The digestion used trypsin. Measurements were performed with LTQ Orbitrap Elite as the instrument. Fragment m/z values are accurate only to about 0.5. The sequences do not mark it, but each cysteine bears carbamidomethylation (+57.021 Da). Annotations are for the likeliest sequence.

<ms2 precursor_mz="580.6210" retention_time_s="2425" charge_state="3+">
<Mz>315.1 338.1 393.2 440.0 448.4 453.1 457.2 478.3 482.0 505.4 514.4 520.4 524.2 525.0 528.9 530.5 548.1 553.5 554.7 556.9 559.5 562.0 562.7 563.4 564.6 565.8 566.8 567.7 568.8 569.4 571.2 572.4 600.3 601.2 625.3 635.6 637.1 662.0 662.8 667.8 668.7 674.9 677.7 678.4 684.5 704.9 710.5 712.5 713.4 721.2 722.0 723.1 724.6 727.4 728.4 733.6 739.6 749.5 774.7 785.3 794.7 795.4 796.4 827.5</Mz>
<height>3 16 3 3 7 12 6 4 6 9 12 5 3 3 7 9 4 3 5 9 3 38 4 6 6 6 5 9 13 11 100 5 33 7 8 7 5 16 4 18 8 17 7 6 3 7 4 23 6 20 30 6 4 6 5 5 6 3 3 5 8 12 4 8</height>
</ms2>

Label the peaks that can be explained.
338.1 y(2)
453.1 y(3)
514.4 b(10) 2+
562.0 y(14) 3+ or b(11)-H2O 2+
571.2 b(11) 2+
600.3 y(4)
601.2 y(4) isotope
684.5 b(7)
785.3 b(8)
827.5 y(6)

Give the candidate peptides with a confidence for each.
GVAHTFATQNLFDYR
Confidence: confident

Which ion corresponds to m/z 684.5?
The m/z 684.5 peak is b(7), meaning the first 7 residues (GVAHTFA), charge 1+.

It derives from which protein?
Uncharacterized protein (Tb11.55.0016, Q386Z1), residues 481 to 495.

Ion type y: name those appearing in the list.
y2, y3, y4 and y6.